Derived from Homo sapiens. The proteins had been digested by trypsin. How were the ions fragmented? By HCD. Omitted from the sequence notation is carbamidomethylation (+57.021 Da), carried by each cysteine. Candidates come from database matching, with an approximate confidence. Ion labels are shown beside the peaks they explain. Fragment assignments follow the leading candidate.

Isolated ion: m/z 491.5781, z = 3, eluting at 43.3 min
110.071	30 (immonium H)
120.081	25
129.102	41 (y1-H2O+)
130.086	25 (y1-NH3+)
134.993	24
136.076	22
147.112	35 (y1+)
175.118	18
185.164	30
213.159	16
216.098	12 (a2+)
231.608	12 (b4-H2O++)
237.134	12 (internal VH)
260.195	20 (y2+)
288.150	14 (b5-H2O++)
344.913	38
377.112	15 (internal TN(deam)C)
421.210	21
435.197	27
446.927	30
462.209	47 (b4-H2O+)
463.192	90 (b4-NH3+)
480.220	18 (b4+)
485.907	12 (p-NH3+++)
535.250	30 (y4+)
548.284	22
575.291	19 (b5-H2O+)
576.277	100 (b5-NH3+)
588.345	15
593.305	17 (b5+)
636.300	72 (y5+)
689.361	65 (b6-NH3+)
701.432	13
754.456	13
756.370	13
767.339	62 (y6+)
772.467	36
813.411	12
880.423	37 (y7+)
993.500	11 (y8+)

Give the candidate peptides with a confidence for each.
QDVHLLMTN(deam)CIK
Chance of being right: 0.99